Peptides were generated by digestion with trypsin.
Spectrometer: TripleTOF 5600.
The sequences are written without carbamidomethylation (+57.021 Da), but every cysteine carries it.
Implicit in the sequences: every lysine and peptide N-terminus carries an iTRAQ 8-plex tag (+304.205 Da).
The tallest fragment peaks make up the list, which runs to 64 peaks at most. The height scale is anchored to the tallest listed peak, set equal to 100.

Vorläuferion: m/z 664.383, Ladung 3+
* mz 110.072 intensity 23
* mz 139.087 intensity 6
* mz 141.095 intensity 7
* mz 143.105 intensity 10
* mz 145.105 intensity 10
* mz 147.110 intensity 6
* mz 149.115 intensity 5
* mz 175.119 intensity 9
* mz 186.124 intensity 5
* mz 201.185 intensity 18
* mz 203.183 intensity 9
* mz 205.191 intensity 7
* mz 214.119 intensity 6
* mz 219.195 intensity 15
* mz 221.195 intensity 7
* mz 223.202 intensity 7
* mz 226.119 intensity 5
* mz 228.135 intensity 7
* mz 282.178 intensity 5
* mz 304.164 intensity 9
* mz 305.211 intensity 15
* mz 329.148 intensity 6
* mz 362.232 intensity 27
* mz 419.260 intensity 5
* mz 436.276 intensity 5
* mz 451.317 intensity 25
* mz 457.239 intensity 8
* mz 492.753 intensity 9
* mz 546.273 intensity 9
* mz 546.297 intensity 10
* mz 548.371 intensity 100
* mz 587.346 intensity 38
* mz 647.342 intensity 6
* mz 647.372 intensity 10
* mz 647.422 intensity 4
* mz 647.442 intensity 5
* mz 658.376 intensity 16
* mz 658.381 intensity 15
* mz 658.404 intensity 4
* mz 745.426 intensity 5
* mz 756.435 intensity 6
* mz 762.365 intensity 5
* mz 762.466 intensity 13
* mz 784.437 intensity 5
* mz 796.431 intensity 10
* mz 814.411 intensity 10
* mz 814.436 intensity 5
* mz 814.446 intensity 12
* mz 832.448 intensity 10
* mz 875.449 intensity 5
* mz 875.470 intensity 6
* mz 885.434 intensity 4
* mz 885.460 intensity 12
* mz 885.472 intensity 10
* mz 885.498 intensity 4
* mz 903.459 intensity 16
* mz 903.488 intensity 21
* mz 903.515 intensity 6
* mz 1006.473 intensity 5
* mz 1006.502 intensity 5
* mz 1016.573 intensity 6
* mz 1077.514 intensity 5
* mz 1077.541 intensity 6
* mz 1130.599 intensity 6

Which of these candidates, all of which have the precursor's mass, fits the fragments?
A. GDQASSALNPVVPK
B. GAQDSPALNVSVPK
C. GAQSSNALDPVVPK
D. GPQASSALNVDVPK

D (GPQASSALNVDVPK). Tally of matched b and y ions: 5 for A, 5 for B, 4 for C and 12 for D.

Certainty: near certain
Peak labels: y1 (451.317) | y2 (548.371) | y3 (647.442) | y4 (762.466) | b1 (362.232) | b3 (587.346) | b4 (658.381) | b5 (745.426) | b6 (832.448) | b7 (903.488) | b8 (1016.573) | b9 (1130.599) | b6-H2O (814.436) | b7-H2O (885.472) | NV-CO internal (186.124) | NV internal (214.119) | PQ internal (226.119) | LN internal (228.135) | NVD internal (329.148) | intact tag (305.211)